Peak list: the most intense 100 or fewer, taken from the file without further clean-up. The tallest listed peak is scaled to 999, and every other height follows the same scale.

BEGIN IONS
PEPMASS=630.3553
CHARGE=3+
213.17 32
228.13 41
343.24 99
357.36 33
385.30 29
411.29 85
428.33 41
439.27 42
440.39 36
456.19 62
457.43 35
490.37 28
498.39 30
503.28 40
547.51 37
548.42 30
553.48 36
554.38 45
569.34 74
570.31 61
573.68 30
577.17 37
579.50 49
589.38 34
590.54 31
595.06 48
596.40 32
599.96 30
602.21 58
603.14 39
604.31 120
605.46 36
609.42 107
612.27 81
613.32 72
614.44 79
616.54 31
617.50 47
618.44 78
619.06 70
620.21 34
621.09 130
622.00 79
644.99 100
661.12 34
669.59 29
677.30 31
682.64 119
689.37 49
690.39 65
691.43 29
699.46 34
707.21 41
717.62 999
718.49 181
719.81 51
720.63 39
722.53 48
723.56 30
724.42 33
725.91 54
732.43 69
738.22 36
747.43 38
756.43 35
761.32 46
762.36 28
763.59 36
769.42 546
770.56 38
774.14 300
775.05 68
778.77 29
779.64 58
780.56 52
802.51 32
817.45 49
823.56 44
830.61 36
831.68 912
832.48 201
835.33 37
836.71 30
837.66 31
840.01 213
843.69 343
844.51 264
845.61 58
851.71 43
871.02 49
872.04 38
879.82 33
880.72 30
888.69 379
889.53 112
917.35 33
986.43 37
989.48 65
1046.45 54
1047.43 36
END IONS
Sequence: INDLPQLHILYPDIPK
Confidence: confident
Elemental formula: C89H141N21O24; Calculated mass: 1888.0458 Da; Order taken from the database: P5-L10, P12-D13, I14-K16
Peak annotations: [(357.36, "y3 +IPK"), (569.34, "y5 +PD"), (732.43, "y6 +Y"), (717.62, "y12(2+)"), (774.14, "y13(2+) +L"), (831.68, "y14(2+) +D"), (888.69, "y15(2+) +N"), (228.13, "b2 +IN"), (343.24, "b3 +D"), (456.19, "b4 +L")]

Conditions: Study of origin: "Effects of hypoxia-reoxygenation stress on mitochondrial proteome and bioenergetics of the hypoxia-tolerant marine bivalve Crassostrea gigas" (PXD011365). The specimen is from Magallana gigas. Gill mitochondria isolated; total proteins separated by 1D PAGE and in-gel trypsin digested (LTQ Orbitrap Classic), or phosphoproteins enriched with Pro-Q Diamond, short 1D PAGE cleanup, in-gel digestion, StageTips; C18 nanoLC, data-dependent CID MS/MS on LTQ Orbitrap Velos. Enzymatic digestion was performed using trypsin. The fragment scans are low resolution (about ±0.5 m/z).